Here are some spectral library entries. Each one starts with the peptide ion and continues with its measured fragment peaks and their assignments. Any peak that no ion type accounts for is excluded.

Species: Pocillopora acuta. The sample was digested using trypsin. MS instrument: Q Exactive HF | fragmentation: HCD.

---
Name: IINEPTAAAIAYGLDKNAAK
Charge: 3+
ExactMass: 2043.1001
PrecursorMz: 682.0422
moz: [147.112, 199.180, 201.123, 227.176, 270.145, 341.182, 341.219, 412.220, 531.323, 787.932, 816.461, 900.972, 979.516, 1050.554, 1163.619, 1234.682, 1305.717]
abundance: [2625, 10000, 3096, 2966, 1385, 1454, 1354, 2159, 1460, 4939, 4026, 3909, 3916, 6367, 4607, 2837, 2152]
ion: ["y1", "a2", "y2-NH3", "b2", "internal-PTA", "internal-PTAA", "b3", "internal-PTAAA", "y5", "y16^2", "y8", "y18-NH3^2", "y9", "y10", "y11", "y12", "y13"]
How sure: 0.99

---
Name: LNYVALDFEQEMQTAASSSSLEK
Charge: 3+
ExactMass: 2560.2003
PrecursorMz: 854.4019
moz: [183.112, 201.124, 215.139, 228.134, 240.098, 243.132, 249.124, 258.109, 263.104, 263.139, 277.119, 377.181, 391.198, 392.146, 448.220, 476.275, 490.270, 544.281, 561.306, 563.303, 650.342, 657.361, 674.396, 737.368, 789.406, 808.405, 879.444, 936.476, 962.471, 980.490, 1090.553, 1091.528, 1108.549, 1193.575, 1221.576, 1239.588, 1322.624, 1368.632]
abundance: [1504, 2386, 1794, 8398, 1456, 1553, 1561, 2416, 1589, 1984, 2827, 1677, 6870, 1609, 1643, 1449, 1582, 1600, 2542, 1626, 2937, 1741, 1774, 6621, 1707, 10000, 7305, 1482, 1494, 8604, 1936, 3474, 4236, 1892, 1523, 2939, 1929, 1553]
ion: ["internal-SL-H2O", "internal-SL", "internal-LE-CO", "b2", "internal-EQ-H2O", "internal-LE", "internal-FE-CO", "internal-EQ", "internal-DF", "internal-YV", "internal-FE", "internal-NYV", "b3", "internal-DFE", "internal-NYVA", "y4", "b4", "b5-NH3", "b5", "y5", "y6", "b6-NH3", "b6", "y7", "b7", "y8", "y9", "b8", "y10-H2O", "y10", "y11-H2O", "y11-NH3", "y11", "b10", "y12-H2O", "y12", "b11", "y13"]
How sure: 0.90